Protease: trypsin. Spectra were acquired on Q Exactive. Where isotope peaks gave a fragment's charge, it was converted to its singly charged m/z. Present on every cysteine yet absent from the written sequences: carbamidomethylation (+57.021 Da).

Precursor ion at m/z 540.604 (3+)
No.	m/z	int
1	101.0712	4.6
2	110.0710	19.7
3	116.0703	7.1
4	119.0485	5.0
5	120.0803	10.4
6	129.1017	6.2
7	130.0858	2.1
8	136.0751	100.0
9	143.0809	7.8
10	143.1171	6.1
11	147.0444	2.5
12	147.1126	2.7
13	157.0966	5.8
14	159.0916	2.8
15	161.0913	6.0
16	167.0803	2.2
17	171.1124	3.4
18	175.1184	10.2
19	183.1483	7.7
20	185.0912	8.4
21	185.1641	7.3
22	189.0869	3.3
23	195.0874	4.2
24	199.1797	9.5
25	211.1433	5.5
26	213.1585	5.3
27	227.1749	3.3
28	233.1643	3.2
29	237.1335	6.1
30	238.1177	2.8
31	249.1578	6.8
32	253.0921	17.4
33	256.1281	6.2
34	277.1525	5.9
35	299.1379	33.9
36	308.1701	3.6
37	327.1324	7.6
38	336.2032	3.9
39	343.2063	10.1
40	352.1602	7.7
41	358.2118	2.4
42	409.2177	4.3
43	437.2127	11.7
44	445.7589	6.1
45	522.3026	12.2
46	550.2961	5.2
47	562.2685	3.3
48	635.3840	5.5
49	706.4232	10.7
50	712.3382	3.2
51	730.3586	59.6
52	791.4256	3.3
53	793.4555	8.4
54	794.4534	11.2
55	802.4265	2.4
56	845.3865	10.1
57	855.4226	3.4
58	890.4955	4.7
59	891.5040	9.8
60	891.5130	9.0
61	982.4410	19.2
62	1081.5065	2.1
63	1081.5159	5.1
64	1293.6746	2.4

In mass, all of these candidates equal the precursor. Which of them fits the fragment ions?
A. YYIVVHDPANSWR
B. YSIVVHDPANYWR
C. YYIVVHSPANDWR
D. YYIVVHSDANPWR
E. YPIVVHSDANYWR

Candidate A.

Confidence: secure
What each peak is: H immonium (110.0710); Y immonium (136.0751); W immonium (159.0916); y(1) (175.1184); internal IV-CO (185.1641); internal IV (213.1585); internal VH (237.1335); internal YI-CO (249.1578); internal HD (253.0921); internal YI (277.1525); a(2) (299.1379); b(2) (327.1324); internal VVH (336.2032); internal VHD (352.1602); y(4) (562.2685); y(6) (730.3586); y(7) (845.3865); y(8) (982.4410); y(9) (1081.5159); y(11) (1293.6746)